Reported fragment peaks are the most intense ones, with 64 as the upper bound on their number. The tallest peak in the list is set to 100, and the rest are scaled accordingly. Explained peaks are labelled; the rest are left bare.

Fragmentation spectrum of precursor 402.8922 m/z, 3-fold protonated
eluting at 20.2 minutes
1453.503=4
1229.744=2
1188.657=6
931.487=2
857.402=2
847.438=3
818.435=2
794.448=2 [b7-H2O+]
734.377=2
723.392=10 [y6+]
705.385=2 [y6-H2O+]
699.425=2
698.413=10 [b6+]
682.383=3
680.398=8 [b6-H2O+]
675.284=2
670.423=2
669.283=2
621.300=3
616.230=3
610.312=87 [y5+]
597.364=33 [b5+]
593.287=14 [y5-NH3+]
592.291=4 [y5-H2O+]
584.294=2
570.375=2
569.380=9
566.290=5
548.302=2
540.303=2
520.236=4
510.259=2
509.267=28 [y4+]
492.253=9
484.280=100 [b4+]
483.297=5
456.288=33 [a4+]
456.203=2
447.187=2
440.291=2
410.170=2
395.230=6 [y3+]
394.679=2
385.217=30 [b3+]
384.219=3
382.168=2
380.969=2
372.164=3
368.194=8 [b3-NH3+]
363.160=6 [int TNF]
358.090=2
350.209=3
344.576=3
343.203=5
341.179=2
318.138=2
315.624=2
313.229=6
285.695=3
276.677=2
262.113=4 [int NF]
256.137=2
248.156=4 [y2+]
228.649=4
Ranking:
1) LRDVITNFTK, probability 0.99
PTMs: none | Theoretical neutral mass: 1205.6768 Da | Precursor error: -18.2 ppm | Intensity explained: 74% | Cleavages seen: 6 of 9 | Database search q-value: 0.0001 | Protein match: ATP synthase subunit alpha (PDIGIT_LOCUS2153, A0A9W4U388) | Location: 541-550 | Order taken from the database: L1-D3, T9-K10

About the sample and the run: The sample comes from Periconia digitata. Proteolytic enzyme: trypsin. These spectra were measured on timsTOF Pro.